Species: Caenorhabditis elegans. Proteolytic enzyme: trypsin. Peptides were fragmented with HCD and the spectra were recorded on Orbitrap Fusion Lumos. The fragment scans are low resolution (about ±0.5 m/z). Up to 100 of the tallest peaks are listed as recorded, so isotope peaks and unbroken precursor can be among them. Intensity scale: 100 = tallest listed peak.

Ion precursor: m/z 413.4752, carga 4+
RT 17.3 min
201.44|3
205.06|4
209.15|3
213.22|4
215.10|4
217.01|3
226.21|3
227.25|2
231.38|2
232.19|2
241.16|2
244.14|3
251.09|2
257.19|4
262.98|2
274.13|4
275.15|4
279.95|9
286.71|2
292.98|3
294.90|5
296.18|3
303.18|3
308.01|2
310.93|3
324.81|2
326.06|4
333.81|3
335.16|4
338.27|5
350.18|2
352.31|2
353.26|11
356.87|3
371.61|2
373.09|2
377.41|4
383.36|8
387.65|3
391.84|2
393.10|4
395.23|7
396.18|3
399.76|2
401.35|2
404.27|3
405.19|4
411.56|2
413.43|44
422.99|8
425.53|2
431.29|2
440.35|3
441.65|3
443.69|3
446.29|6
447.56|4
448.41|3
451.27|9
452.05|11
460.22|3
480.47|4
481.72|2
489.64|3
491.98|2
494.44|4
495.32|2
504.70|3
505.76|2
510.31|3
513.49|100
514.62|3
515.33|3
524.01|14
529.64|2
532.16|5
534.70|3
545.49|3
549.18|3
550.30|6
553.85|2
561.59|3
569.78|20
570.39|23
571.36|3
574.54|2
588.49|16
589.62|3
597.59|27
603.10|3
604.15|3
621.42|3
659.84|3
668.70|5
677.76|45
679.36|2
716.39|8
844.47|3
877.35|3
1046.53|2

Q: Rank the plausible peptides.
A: ALIC(+57.02)FSDKKHIYR
P(correct): 99%
Alternative assignments: -

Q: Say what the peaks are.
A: y3 451.27, y10 3+ 452.05, y8 2+ 524.01, y4-H2O 570.39, y4 588.49, y4 13C 589.62, y9 2+ 597.59, y10 2+ 677.76, y5 716.39, y6 844.47

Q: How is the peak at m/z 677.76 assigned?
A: The peak at m/z 677.76 is the ion y10 2+, which here means the last 10 residues (CFSDKKHIYR), charge 2+.

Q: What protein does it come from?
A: RRM domain-containing protein (hrpu-2, G4SPY0), residues 115 to 127.